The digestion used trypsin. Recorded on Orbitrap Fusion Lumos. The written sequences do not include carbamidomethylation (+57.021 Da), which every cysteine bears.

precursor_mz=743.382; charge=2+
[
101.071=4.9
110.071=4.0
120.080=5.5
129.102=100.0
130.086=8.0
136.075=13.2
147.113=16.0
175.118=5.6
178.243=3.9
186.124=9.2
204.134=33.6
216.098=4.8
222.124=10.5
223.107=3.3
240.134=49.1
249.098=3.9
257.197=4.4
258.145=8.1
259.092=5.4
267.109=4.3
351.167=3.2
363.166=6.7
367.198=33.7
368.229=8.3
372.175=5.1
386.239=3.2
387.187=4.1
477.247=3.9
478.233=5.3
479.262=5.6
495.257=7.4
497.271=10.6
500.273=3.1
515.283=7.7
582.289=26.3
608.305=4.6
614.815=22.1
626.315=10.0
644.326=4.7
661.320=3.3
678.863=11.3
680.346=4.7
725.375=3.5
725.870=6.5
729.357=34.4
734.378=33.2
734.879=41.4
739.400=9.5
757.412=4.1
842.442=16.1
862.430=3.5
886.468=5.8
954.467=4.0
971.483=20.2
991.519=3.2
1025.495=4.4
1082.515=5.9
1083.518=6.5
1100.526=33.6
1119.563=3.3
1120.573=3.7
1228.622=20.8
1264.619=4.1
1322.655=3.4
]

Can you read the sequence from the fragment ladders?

Neutral precursor mass: 1484.749 Da, from m/z 743.382 at charge 2+.

Reading from the C-terminal end, the y series starts at water plus a proton (19.018):
y1 147.113: +128.095 = K
y2 204.134: +57.021 = G
y3 367.198: +163.064 = Y
y4 495.257: +128.059 = Q
y5 582.289: +87.032 = S
y6 729.357: +147.068 = F
y7 842.442: +113.085 = L/I
y8 971.483: +129.041 = E
y9 1100.526: +129.043 = E
y10 1228.622: +128.096 = K
Taking the last y ion from MH+ leaves 257.13 = a gap that fits A + W, or E + K, or R + T (order open)

We read the b series from the N-terminus, starting from a proton (1.007):
b2 258.145: +257.138 = a gap that fits E + K, or R + T (order open)
b3 386.239: +128.094 = K
b4 515.283: +129.044 = E
b5 644.326: +129.043 = E
b6 757.412: +113.086 = L/I
b8 991.519: +234.107 = a gap that fits A + Y, or F + S, or H + P (order open)
b9 1119.563: +128.044 = Q
The whole peptide (MH+ - H2O) lies 348.18 above the last b ion, matching residues left unassigned

Partial sequence: <257.138>KEELFSQYGK. Read L as L or I.

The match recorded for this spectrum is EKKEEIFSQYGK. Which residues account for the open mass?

257.138 Da is EK, whose residues add up to 257.138.
The peptide's calculated mass is 1484.751 Da.

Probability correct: 0.99
Labelled peaks: 101.07 -> immonium Q; 120.08 -> immonium F; 129.10 -> y1-H2O; 130.09 -> y1-NH3; 136.08 -> immonium Y; 147.11 -> y1; 186.12 -> y2-H2O; 204.13 -> y2; 216.10 -> internal SQ; 240.13 -> b2-H2O; 257.20 -> internal KK; 258.15 -> b2; 259.09 -> internal EE; 363.17 -> internal FSQ; 367.20 -> y3; 368.23 -> b3-H2O; 372.18 -> internal EEI; 386.24 -> b3; 387.19 -> internal KEE; 477.25 -> y4-H2O; 478.23 -> y4-NH3; 495.26 -> y4; 497.27 -> b4-H2O; 500.27 -> internal KEEI; 515.28 -> b4; 582.29 -> y5; 614.82 -> y10(2+); 626.32 -> b5-H2O; 644.33 -> b5; 661.32 -> b11-H2O(2+); 678.86 -> y11(2+); 729.36 -> y6; 734.38 -> precursor-H2O(2+); 734.88 -> precursor-H2O(2+)+i; 739.40 -> b6-H2O; 757.41 -> b6; 842.44 -> y7; 886.47 -> b7-H2O; 971.48 -> y8; 991.52 -> b8; 1082.52 -> y9-H2O; 1083.52 -> y9-H2O+i; 1100.53 -> y9; 1119.56 -> b9; 1120.57 -> b9+i; 1228.62 -> y10; 1264.62 -> b10-H2O